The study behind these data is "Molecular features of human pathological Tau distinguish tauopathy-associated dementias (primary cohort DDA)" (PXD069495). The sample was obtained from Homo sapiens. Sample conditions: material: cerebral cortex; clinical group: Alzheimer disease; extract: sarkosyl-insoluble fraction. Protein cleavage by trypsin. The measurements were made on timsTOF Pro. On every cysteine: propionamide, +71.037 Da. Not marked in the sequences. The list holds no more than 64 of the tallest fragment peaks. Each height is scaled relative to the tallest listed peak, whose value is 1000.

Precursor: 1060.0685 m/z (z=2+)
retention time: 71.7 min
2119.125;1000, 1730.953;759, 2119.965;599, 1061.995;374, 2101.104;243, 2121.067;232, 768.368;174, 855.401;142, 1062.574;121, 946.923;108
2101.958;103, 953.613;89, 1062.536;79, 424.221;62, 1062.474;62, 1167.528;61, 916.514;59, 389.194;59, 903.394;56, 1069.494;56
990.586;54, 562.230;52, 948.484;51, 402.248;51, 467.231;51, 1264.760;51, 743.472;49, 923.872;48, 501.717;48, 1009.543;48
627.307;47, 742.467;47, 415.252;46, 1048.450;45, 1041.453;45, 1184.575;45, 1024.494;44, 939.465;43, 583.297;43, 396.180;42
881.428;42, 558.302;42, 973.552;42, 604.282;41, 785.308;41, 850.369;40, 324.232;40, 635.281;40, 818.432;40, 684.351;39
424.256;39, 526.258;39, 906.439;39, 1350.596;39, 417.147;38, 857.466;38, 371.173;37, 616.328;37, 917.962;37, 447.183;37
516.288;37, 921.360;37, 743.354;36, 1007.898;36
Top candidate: CLTPPGQSPGSAPIIININR
Posterior probability: 90%
Modifications: only the fixed ones; Share of listed intensity explained: 40%; Cleavages seen: 9 of 19; Source protein: Plexin-A1 (PLXNA1, Q9UIW2); Residues whose order the peaks leave open: C1-L2, G6-Q7, P9-A12, P13-I14, I18-R20
Matched peaks:
402.248	y3
516.288	y4
742.467	y6
1264.760	y12
1730.953	y17
916.514	y18^2+
583.297	b5
768.368	b7
855.401	b8
1167.528	b12
857.466	y17-NH3^2+
371.173	b3-H2O
2119.125	precursor